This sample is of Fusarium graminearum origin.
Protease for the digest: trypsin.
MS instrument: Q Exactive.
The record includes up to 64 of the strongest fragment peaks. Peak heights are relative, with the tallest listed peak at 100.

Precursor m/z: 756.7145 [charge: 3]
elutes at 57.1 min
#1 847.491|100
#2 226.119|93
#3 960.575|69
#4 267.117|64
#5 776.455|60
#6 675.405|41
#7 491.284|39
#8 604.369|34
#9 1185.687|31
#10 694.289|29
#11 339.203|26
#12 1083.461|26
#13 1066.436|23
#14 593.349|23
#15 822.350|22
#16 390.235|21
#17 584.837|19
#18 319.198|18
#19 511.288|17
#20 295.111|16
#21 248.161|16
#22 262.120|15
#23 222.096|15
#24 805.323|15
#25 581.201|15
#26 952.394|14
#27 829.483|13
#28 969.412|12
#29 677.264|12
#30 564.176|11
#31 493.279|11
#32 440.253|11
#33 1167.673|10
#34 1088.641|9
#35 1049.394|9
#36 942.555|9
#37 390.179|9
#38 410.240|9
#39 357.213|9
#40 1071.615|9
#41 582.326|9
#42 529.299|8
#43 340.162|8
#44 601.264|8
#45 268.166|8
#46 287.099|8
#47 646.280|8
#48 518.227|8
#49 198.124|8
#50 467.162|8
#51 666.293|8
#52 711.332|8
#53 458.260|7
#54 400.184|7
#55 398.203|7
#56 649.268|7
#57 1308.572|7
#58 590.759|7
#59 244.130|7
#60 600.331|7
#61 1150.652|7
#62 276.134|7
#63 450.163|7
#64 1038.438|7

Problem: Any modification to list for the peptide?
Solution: Negative.

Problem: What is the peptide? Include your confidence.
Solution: MYGDNIQFNPQLATAITAATK (prob. 99%)

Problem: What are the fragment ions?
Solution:
  198.124 internal PQ-CO
  226.119 internal PQ
  244.130 internal ATA
  248.161 y(2)
  262.120 internal FN
  267.117 a(2)
  276.134 internal QF
  287.099 internal GDN
  295.111 b(2)
  319.198 y(3)
  339.203 internal PQL
  340.162 internal NPQ
  357.213 internal LATA
  390.179 internal QFN
  390.235 y(4)
  400.184 internal GDNI
  410.240 internal PQLA
  450.163 internal YGDN
  467.162 b(4)
  491.284 y(5)
  511.288 internal PQLAT
  564.176 b(5)-NH3
  581.201 b(5)
  582.326 internal PQLATA
  584.837 y(12)-NH3++
  593.349 y(12)++
  604.369 y(6)
  666.293 a(6)
  675.405 y(7)
  677.264 b(6)-NH3
  694.289 b(6)
  776.455 y(8)
  805.323 b(7)-NH3
  822.350 b(7)
  829.483 y(9)-H2O
  847.491 y(9)
  952.394 b(8)-NH3
  960.575 y(10)
  969.412 b(8)
  1066.436 b(9)-NH3
  1071.615 y(11)-NH3
  1083.461 b(9)
  1088.641 y(11)
  1167.673 y(12)-H2O
  1185.687 y(12)
  1308.572 b(11)

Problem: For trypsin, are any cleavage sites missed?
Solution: Count: 0.

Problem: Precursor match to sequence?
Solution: The error is -1.7 ppm, given a calculated m/z of 756.7158.

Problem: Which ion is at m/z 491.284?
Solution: That's y(5) at m/z 491.284, in other words the last 5 residues (TAATK), charge 1+.

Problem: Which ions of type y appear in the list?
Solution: y2, y3, y4, y5, y6, y7, y8, y9, y10, y11 and y12.